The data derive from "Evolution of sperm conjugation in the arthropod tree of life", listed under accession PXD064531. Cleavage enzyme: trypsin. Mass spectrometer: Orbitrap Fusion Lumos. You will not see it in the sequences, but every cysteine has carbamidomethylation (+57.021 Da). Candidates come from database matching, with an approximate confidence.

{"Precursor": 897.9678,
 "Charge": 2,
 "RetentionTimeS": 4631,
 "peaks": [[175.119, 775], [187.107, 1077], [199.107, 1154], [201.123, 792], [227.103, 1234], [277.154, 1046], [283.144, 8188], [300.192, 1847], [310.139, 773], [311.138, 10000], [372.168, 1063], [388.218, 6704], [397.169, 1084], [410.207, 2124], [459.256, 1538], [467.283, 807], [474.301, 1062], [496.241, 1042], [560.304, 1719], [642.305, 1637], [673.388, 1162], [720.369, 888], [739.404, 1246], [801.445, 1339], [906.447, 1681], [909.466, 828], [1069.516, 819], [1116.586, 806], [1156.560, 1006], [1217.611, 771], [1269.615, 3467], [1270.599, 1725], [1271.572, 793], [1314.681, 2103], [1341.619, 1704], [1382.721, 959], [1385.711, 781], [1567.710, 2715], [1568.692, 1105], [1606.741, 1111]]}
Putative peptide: FYVAPTESVQITAPGSK [almost certain]
Chemical formula: C82H127N19O26
Calculated monoisotopic mass: 1793.9200 Da
Mass error: +0.6 ppm
Matched intensity: 57%
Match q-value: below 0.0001
Peak annotations: 187.107 = int(SV) | 199.107 = int(PT) | 283.144 = a2 | 311.138 = b2 | 388.218 = y4 | 410.207 = b3 | 459.256 = y5 | 560.304 = y6 | 642.305 = int(PTESVQ) | 673.388 = y7 | 801.445 = y8 | 1116.586 = y11 | 1217.611 = b11-H2O | 1314.681 = y13 | 1385.711 = y14
Probably mixed in: KVPEANSYWMDSVIR, 2+, precursor 897.95. Ions: 175.119 = y1 | 474.301 = y4 | 720.369 = y6 | 906.447 = y7 | 1069.516 = y8 | 1341.619 = y11 | 1567.710 = y13